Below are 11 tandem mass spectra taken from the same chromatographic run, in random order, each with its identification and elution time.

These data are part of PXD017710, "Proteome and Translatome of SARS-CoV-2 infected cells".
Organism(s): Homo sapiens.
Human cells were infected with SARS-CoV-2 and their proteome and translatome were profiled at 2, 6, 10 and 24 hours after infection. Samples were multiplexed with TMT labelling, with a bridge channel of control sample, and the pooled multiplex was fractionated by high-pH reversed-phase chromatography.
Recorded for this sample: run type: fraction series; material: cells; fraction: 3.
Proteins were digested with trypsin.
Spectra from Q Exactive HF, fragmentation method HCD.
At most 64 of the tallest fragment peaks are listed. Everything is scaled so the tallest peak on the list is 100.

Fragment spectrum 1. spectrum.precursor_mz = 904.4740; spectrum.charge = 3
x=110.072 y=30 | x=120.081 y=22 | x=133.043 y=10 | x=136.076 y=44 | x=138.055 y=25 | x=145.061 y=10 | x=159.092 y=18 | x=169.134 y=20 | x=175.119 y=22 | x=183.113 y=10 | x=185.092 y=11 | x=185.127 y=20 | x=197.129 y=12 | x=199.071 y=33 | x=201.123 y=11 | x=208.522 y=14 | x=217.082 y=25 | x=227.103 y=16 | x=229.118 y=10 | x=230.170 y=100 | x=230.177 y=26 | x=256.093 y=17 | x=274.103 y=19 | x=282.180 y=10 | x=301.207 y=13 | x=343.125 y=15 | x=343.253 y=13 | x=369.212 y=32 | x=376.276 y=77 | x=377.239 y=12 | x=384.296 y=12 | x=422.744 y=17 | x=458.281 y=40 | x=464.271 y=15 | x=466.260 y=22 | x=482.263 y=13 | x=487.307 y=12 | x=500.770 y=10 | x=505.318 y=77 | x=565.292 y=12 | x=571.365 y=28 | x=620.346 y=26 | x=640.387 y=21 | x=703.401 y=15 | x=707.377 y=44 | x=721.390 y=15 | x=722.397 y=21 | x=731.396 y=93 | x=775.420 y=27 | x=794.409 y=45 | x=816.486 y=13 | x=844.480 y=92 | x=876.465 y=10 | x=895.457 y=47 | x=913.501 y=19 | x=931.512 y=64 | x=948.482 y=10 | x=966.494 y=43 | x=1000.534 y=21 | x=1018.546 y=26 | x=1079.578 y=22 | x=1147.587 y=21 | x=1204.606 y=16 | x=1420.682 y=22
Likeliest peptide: (tmt)-IDLC(cam)LSSEGSEVILATSSDEK(tmt), 0.99
Fragment assignments: y1 +K(tmt) = 376.276 | y2 +E = 505.318 | y3 +D = 620.346 | y4 +S = 707.377 | y5 +S = 794.409 | y6 +T = 895.457 | y7 +A = 966.494 | y8 +L = 1079.578 | b1 +(tmt)-I = 343.253 | b2 +D = 458.281 | b3 +L = 571.365 | b4 +C(cam) = 731.396 | b5 +L = 844.480 | b6 +S = 931.512 | b7 +S = 1018.546 | b8 +E = 1147.587 | b9 +G = 1204.606 | b11 +SE = 1420.682 | y2-H2O = 487.307 | y7-H2O = 948.482 | b6-H2O = 913.501 | b7-H2O = 1000.534 | a4 = 703.401 | a5 = 816.486 | int GS = 145.061 | int LS-H2O = 183.113 | int LA = 185.127 | int SE-H2O = 199.071 | int LS = 201.123 | int SE = 217.082 | int DL = 229.118 | int SEG-H2O = 256.093 | int SEG = 274.103 | C(cam) immonium = 133.043 | tag ion = 230.170
RT (min): 124.1

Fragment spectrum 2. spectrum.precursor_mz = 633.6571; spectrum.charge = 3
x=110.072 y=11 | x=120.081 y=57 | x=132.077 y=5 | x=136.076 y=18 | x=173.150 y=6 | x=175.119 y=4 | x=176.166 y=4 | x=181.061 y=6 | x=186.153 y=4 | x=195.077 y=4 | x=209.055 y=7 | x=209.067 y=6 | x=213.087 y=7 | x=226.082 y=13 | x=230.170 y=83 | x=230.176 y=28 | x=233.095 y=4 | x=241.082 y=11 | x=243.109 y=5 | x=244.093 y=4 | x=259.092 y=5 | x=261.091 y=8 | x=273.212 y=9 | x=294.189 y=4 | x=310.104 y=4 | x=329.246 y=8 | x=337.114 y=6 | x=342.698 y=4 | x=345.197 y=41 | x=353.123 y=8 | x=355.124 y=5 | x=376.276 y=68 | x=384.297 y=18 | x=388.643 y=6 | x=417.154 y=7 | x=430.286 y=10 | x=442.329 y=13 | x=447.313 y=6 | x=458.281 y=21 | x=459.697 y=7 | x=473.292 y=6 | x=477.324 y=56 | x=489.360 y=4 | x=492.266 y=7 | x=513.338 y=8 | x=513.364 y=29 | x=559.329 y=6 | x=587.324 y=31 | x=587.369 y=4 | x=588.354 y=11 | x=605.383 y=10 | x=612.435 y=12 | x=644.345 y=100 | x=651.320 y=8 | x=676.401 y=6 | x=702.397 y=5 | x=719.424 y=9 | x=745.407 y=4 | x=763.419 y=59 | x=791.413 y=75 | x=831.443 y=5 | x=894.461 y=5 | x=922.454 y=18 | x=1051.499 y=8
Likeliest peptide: (tmt)-DIEGFMEENQTK(tmt), 0.99
Fragment assignments: y1 +K(tmt) = 376.276 | y2 +T = 477.324 | y3 +Q = 605.383 | y4 +N = 719.424 | b1 +(tmt)-D = 345.197 | b2 +I = 458.281 | b3 +E = 587.324 | b4 +G = 644.345 | b5 +F = 791.413 | b6 +M = 922.454 | b7 +E = 1051.499 | y3-H2O = 587.369 | y3-NH3 = 588.354 | y3-H2O 2+ = 294.189 | y4-NH3 = 702.397 | y5-NH3 = 831.443 | a2 = 430.286 | a3 = 559.329 | a5 = 763.419 | a6 = 894.461 | int EN-H2O = 226.082 | int ME-CO = 233.095 | int EE-H2O = 241.082 | int NQ = 243.109 | int EN = 244.093 | int EE = 259.092 | int ME = 261.091 | F immonium = 120.081 | tag ion = 230.170
RT (min): 79.8

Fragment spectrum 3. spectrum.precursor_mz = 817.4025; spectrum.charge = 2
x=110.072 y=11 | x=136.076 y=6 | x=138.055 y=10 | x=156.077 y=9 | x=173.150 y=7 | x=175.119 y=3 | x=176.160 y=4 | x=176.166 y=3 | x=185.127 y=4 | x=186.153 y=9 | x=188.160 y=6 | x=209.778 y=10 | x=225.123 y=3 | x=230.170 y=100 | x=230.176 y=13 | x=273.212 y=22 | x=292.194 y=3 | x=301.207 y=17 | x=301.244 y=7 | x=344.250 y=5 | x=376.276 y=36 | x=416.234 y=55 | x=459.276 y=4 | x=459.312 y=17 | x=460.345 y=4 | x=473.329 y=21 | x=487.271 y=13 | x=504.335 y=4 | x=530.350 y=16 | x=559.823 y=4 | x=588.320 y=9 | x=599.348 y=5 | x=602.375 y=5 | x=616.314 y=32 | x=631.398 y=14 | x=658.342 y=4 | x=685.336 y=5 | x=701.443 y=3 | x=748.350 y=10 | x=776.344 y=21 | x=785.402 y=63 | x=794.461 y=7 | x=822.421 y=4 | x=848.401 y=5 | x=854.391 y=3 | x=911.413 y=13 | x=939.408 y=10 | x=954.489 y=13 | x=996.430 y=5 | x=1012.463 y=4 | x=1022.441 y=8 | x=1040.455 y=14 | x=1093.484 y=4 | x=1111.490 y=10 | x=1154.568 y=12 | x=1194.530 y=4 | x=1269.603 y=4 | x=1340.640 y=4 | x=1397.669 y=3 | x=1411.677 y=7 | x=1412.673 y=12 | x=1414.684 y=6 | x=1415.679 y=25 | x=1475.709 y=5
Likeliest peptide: (tmt)-ADAEC(cam)YTAM(ox)K(tmt), 0.99
Fragment assignments: y1 +K(tmt) = 376.276 | b1 +(tmt)-A = 301.207 | b2 +D = 416.234 | b3 +A = 487.271 | b4 +E = 616.314 | b5 +C(cam) = 776.344 | b6 +Y = 939.408 | b7 +T = 1040.455 | b8 +A = 1111.490 | y2-CH4SO = 459.312 | y3-CH4SO = 530.350 | y4-CH4SO = 631.398 | y5-CH4SO = 794.461 | y6-CH4SO = 954.489 | y8-CH4SO = 1154.568 | y9-CH4SO = 1269.603 | b7-H2O = 1022.441 | b8-H2O = 1093.484 | b9-CH4SO = 1194.530 | a1 = 273.212 | a3 = 459.276 | a4 = 588.320 | a5 = 748.350 | a6 = 911.413 | a7 = 1012.463 | prec-CH4SO 2+ = 785.402 | Y immonium = 136.076 | tag ion = 230.170
RT (min): 33.6

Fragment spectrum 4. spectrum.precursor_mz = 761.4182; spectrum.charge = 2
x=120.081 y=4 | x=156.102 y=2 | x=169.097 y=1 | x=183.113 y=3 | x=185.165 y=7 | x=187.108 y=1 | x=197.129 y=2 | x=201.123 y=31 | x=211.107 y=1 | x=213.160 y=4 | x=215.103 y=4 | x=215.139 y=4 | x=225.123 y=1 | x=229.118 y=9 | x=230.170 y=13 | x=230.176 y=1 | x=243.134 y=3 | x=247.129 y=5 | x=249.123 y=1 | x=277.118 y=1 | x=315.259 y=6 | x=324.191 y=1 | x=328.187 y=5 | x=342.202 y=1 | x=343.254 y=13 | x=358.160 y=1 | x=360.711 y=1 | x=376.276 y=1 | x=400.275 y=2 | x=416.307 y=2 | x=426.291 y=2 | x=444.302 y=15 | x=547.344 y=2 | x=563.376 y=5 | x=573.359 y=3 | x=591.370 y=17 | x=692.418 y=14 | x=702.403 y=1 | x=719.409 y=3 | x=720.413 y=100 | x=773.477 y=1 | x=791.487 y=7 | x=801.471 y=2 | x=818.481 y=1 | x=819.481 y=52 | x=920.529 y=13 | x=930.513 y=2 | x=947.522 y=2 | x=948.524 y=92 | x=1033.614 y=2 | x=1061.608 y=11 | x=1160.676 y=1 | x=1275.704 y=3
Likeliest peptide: (tmt)-LTFEVELVDID, 0.99
Fragment assignments: y2 +ID = 247.129 | b1 +(tmt)-L = 343.254 | b2 +T = 444.302 | b3 +F = 591.370 | b4 +E = 720.413 | b5 +V = 819.481 | b6 +E = 948.524 | b7 +L = 1061.608 | b8 +V = 1160.676 | b9 +D = 1275.704 | y2-H2O = 229.118 | b2-H2O = 426.291 | b3-H2O = 573.359 | b4-H2O = 702.403 | b5-H2O = 801.471 | b6-H2O = 930.513 | a1 = 315.259 | a2 = 416.307 | a3 = 563.376 | a4 = 692.418 | a5 = 791.487 | a6 = 920.529 | a7 = 1033.614 | int LV-CO = 185.165 | int VD-CO = 187.108 | int LV = 213.160 | int VD = 215.103 | int EL-CO = 215.139 | int EL-H2O = 225.123 | int EL = 243.134 | int TF = 249.123 | int FE = 277.118 | int VEL-H2O = 324.191 | int LVD = 328.187 | int VEL = 342.202 | int EVE = 358.160 | F immonium = 120.081 | tag ion = 230.170
RT (min): 127.6

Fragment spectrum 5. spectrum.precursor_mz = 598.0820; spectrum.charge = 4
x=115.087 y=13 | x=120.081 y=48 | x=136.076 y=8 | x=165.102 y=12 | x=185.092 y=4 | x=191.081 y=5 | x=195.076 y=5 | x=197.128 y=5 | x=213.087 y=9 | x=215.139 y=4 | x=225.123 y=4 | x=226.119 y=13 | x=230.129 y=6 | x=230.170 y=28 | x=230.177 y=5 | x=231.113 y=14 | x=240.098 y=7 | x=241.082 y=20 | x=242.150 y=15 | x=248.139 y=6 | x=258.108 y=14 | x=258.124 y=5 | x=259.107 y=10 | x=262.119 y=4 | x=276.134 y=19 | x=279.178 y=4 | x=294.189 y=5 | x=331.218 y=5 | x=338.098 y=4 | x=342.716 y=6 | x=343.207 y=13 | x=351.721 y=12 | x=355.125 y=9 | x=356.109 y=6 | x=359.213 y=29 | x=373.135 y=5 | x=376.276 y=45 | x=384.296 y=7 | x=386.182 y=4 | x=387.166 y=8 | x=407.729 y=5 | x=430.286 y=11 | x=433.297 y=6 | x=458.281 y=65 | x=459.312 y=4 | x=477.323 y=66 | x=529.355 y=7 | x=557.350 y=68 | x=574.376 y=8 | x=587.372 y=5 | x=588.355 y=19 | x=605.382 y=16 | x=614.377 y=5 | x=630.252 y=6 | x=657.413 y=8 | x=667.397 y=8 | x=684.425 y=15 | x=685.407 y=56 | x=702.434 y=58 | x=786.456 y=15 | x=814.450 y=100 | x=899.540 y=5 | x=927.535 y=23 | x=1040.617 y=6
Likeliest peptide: (tmt)-EVVQEILQFQEDPQTK(tmt), 0.99
Fragment assignments: y1 +K(tmt) = 376.276 | y2 +T = 477.323 | y3 +Q = 605.382 | y4 +P = 702.434 | y4 2+ = 351.721 | b1 +(tmt)-E = 359.213 | b2 +V = 458.281 | b3 +V = 557.350 | b4 +Q = 685.407 | b5 +E = 814.450 | b6 +I = 927.535 | b7 +L = 1040.617 | y2-H2O = 459.312 | y3-H2O = 587.372 | y3-NH3 = 588.355 | y3-H2O 2+ = 294.189 | y4-H2O = 684.425 | y4-H2O 2+ = 342.716 | y4-NH3 2+ = 343.207 | b4-H2O = 667.397 | a1 = 331.218 | a2 = 430.286 | a3 = 529.355 | a4 = 657.413 | a5 = 786.456 | a6 = 899.540 | int DP-CO = 185.092 | int DP = 213.087 | int PQ = 226.119 | int QE-H2O = 240.098 | int LQ = 242.150 | int QF-CO = 248.139 | int QE = 258.108 | int QF = 276.134 | int QED-H2O = 355.125 | int QED = 373.135 | F immonium = 120.081 | tag ion = 230.170
RT (min): 121.2

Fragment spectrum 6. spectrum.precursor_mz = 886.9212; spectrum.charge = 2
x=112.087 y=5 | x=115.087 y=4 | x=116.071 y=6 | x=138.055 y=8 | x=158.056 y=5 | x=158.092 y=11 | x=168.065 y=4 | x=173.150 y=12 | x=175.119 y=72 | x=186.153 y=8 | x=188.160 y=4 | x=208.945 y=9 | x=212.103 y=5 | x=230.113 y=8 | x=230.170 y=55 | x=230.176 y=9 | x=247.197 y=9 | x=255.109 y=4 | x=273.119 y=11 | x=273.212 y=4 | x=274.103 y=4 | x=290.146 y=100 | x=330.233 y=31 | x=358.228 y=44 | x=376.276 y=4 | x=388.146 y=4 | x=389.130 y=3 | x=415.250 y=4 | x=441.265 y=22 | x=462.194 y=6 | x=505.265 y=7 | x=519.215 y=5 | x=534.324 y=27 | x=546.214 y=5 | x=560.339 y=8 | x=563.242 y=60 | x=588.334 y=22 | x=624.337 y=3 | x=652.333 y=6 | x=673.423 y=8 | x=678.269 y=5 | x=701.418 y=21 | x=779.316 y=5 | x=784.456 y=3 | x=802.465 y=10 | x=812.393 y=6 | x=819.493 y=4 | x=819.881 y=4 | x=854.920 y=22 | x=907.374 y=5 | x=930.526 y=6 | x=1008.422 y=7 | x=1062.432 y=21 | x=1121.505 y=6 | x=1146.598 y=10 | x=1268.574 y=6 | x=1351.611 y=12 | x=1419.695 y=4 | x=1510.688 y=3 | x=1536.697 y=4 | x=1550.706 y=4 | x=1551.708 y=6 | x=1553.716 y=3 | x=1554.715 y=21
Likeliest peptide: (tmt)-QM(ox)FLTQTDTGDDR, 0.99
Fragment assignments: y1 +R = 175.119 | y2 +D = 290.146 | y4 +GD = 462.194 | y5 +T = 563.242 | y6 +D = 678.269 | y7 +T = 779.316 | y8 +Q = 907.374 | y9 +T = 1008.422 | y10 +L = 1121.505 | y11 +F = 1268.574 | b1 +(tmt)-Q = 358.228 | b2 +M(ox) = 505.265 | b3 +F = 652.333 | y1-NH3 = 158.092 | y2-NH3 = 273.119 | y3-NH3 = 388.146 | y5-NH3 = 546.214 | y12-CH4SO = 1351.611 | b2-CH4SO = 441.265 | b3-CH4SO = 588.334 | b4-CH4SO = 701.418 | b5-CH4SO = 802.465 | b6-CH4SO = 930.526 | b8-CH4SO = 1146.598 | b11-CH4SO = 1419.695 | a1 = 330.233 | a3 = 624.337 | prec-CH4SO 2+ = 854.920 | int TQ-H2O = 212.103 | int TQ = 230.113 | int DTG = 274.103 | int DTGD = 389.130 | R-NH3 immonium = 112.087 | tag ion = 230.170
RT (min): 40.8

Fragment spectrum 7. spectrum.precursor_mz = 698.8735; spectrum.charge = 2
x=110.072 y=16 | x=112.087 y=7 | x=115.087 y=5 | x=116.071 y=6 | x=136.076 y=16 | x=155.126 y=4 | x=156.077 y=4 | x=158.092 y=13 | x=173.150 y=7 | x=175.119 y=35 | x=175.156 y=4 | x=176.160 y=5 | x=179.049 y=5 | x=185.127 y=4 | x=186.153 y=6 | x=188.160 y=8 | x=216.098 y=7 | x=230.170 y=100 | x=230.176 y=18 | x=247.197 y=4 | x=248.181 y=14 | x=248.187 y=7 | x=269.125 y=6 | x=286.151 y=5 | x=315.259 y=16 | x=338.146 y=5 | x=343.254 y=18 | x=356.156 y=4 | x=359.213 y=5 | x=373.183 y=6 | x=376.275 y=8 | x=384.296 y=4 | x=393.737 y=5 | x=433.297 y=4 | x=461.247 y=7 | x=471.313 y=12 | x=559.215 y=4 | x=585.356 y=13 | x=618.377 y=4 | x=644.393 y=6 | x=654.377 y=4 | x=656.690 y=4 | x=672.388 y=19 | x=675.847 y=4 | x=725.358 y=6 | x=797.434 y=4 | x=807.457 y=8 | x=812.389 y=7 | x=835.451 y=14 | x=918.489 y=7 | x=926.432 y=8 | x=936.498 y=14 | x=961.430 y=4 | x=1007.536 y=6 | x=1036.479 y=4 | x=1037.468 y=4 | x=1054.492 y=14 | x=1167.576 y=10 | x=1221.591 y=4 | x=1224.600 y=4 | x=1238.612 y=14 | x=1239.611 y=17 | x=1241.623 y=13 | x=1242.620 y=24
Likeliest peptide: (tmt)-LQNSYTASQR, 0.99
Fragment assignments: y1 +R = 175.119 | y4 +ASQ = 461.247 | y6 +YT = 725.358 | y7 +S = 812.389 | y8 +N = 926.432 | y9 +Q = 1054.492 | b1 +(tmt)-L = 343.254 | b2 +Q = 471.313 | b3 +N = 585.356 | b4 +S = 672.388 | b5 +Y = 835.451 | b6 +T = 936.498 | b7 +A = 1007.536 | y1-NH3 = 158.092 | y2-NH3 = 286.151 | y3-NH3 = 373.183 | y9-H2O = 1036.479 | y9-NH3 = 1037.468 | b4-H2O = 654.377 | b6-H2O = 918.489 | a1 = 315.259 | a4 = 644.393 | a5 = 807.457 | R-NH3 immonium = 112.087 | Y immonium = 136.076 | tag ion = 230.170
RT (min): 22.1

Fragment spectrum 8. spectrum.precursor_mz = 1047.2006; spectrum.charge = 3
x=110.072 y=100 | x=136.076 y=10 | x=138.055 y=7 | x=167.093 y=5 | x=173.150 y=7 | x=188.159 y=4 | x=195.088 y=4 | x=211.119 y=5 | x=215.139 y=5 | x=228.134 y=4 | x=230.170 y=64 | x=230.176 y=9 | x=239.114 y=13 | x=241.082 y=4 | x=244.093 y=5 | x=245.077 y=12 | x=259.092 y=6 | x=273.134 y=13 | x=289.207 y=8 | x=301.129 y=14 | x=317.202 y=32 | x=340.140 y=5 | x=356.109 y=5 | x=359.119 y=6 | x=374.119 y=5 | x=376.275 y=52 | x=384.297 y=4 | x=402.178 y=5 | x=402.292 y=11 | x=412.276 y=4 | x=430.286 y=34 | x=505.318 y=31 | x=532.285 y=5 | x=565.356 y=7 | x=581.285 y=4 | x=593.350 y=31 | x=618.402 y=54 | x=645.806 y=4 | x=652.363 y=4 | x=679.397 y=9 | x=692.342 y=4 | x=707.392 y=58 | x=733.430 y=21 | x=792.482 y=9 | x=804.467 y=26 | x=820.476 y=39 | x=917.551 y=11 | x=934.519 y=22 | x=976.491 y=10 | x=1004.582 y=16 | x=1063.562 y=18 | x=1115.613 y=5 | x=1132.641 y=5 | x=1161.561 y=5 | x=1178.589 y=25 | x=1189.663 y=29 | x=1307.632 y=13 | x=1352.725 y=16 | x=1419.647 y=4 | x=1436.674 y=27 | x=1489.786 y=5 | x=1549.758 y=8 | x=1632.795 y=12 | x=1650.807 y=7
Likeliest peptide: (tmt)-SIYNLNEDEELTHYGQSLADIEK(tmt), 0.99
Fragment assignments: y1 +K(tmt) = 376.275 | y2 +E = 505.318 | y3 +I = 618.402 | y4 +D = 733.430 | y5 +A = 804.467 | y6 +L = 917.551 | y7 +S = 1004.582 | y8 +Q = 1132.641 | y9 +G = 1189.663 | y10 +Y = 1352.725 | y11 +H = 1489.786 | b1 +(tmt)-S = 317.202 | b2 +I = 430.286 | b3 +Y = 593.350 | b4 +N = 707.392 | b5 +L = 820.476 | b6 +N = 934.519 | b7 +E = 1063.562 | b8 +D = 1178.589 | b9 +E = 1307.632 | b10 +E = 1436.674 | b11 +L = 1549.758 | b12 +T = 1650.807 | y8-NH3 = 1115.613 | b2-H2O = 412.276 | b8-NH3 = 1161.561 | b10-NH3 = 1419.647 | b12-H2O = 1632.795 | a1 = 289.207 | a2 = 402.292 | a3 = 565.356 | a4 = 679.397 | a5 = 792.482 | int TH-CO = 211.119 | int LT = 215.139 | int NL = 228.134 | int TH = 239.114 | int EE-H2O = 241.082 | int NE = 244.093 | int ED = 245.077 | int EE = 259.092 | int HY-CO = 273.134 | int HY = 301.129 | int EDE-H2O = 356.109 | int NED = 359.119 | int EDE = 374.119 | int THY = 402.178 | H immonium = 110.072 | Y immonium = 136.076 | tag ion = 230.170
RT (min): 112.6

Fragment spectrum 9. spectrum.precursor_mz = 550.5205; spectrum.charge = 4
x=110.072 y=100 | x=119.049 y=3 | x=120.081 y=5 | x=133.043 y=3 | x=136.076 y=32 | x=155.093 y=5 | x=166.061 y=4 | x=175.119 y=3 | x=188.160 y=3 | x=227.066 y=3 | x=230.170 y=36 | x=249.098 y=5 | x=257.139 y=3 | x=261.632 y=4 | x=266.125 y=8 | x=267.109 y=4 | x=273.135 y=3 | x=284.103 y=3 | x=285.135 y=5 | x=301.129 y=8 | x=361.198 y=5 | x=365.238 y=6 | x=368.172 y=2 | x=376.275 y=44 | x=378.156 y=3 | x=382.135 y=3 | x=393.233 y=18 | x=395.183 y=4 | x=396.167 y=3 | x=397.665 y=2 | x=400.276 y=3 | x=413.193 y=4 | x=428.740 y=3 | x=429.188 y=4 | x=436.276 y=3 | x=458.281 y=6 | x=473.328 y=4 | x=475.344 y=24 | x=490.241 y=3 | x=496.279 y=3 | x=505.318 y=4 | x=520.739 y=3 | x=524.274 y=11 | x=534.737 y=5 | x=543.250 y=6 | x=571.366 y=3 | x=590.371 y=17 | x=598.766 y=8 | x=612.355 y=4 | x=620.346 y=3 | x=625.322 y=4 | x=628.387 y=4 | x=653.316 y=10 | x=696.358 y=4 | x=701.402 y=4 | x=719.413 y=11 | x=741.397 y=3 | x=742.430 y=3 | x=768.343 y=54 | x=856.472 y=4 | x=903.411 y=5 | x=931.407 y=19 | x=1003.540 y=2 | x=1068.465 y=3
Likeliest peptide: (tmt)-YMEDYHQFHEDVK(tmt), 0.99
Fragment assignments: y1 +K(tmt) = 376.275 | y2 +V = 475.344 | y3 +D = 590.371 | y4 +E = 719.413 | y5 +H = 856.472 | y5 2+ = 428.740 | y6 +F = 1003.540 | b1 +(tmt)-Y = 393.233 | b2 +M = 524.274 | b3 +E = 653.316 | b4 +D = 768.343 | b5 +Y = 931.407 | b6 +H = 1068.465 | b6 2+ = 534.737 | b7 2+ +Q = 598.766 | y4-H2O = 701.402 | a1 = 365.238 | a2 = 496.279 | a3 = 625.322 | a5 = 903.411 | int HE-H2O = 249.098 | int FH-CO = 257.139 | int HQ = 266.125 | int HE = 267.109 | int YH-CO = 273.135 | int FH = 285.135 | int YH = 301.129 | int HED = 382.135 | int HQF = 413.193 | int YHQ = 429.188 | H immonium = 110.072 | F immonium = 120.081 | Y immonium = 136.076 | tag ion = 230.170
Looks chimeric with: (tmt)-IDLGNC(cam)QDEK(tmt), 3+, precursor 550.62. Ions: b2 = 458.281 | y2 = 505.318 | b3 = 571.366 | y3 = 620.346 | b4 = 628.387 | b5 = 742.430
RT (min): 52.7

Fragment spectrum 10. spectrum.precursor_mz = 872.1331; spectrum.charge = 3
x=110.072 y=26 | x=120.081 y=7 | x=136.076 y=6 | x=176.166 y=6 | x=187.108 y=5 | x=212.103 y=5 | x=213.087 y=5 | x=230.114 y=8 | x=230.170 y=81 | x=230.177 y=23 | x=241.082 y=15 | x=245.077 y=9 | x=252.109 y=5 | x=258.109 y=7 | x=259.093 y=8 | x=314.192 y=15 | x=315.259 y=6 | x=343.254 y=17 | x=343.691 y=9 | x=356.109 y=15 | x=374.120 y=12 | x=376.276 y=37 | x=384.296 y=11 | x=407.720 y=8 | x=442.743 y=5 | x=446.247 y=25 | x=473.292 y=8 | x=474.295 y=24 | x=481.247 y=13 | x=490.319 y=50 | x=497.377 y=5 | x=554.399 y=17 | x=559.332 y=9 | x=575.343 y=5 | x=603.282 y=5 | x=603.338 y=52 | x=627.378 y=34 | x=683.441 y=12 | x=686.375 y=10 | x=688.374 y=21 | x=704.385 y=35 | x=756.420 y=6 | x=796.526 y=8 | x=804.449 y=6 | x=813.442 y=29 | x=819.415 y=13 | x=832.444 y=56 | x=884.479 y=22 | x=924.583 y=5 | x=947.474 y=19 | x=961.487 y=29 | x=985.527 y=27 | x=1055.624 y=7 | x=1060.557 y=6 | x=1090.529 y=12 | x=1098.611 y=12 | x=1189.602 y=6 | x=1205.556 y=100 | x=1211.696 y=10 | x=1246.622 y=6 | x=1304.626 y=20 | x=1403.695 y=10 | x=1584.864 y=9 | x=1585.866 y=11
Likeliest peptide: (tmt)-LMETQEEDVVLLTAGEHNK(tmt), 0.99
Fragment assignments: y1 +K(tmt) = 376.276 | y2 +N = 490.319 | y3 +H = 627.378 | y3 2+ = 314.192 | y4 +E = 756.420 | y5 +G = 813.442 | y6 +A = 884.479 | y6 2+ = 442.743 | y7 +T = 985.527 | y8 +L = 1098.611 | y9 +L = 1211.696 | b1 +(tmt)-L = 343.254 | b2 +M = 474.295 | b3 +E = 603.338 | b4 +T = 704.385 | b5 +Q = 832.444 | b6 +E = 961.487 | b7 +E = 1090.529 | b8 +D = 1205.556 | b9 +V = 1304.626 | b10 +V = 1403.695 | y2-NH3 = 473.292 | b4-H2O = 686.375 | a1 = 315.259 | a3 = 575.343 | a5 = 804.449 | int TQ-H2O = 212.103 | int TQ = 230.114 | int EE-H2O = 241.082 | int ED = 245.077 | int HN = 252.109 | int QE = 258.109 | int EE = 259.093 | int EED-H2O = 356.109 | int EED = 374.120 | H immonium = 110.072 | tag ion = 230.170
RT (min): 99.5

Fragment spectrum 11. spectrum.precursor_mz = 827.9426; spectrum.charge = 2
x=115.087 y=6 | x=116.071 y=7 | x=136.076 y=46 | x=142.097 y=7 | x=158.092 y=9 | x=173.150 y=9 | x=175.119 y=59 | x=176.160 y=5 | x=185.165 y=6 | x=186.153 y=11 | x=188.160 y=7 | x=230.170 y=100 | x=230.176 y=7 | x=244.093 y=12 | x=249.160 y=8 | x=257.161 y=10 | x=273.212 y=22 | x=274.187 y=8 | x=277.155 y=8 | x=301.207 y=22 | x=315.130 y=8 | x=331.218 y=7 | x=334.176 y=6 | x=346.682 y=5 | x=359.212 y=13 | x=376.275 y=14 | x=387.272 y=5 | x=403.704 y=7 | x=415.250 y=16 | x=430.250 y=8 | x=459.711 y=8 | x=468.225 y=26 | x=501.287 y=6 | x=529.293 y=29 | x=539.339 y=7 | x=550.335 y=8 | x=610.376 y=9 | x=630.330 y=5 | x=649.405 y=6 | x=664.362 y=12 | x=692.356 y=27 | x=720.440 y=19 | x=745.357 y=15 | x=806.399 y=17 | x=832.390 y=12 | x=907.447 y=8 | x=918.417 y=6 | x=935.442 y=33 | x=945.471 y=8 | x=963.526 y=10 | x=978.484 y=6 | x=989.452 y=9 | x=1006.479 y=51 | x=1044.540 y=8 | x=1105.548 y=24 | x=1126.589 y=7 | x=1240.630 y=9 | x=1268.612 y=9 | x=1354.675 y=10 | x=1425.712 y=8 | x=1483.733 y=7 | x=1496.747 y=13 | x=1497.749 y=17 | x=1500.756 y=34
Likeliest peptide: (tmt)-ANNYNEAVYLVR, 0.99
Fragment assignments: y1 +R = 175.119 | y2 +V = 274.187 | y3 +L = 387.272 | y4 +Y = 550.335 | y5 +V = 649.405 | y6 +A = 720.440 | y8 +NE = 963.526 | y9 +Y = 1126.589 | y10 +N = 1240.630 | y11 +N = 1354.675 | b1 +(tmt)-A = 301.207 | b2 +N = 415.250 | b3 +N = 529.293 | b4 +Y = 692.356 | b5 +N = 806.399 | b6 +E = 935.442 | b7 +A = 1006.479 | b8 +V = 1105.548 | b9 +Y = 1268.612 | y1-NH3 = 158.092 | y2-NH3 = 257.161 | b6-NH3 = 918.417 | b7-NH3 = 989.452 | a1 = 273.212 | a4 = 664.362 | a6 = 907.447 | a7 = 978.484 | int NE = 244.093 | int YL-CO = 249.160 | int YL = 277.155 | int NEA = 315.130 | int AVY = 334.176 | Y immonium = 136.076 | tag ion = 230.170
RT (min): 64.9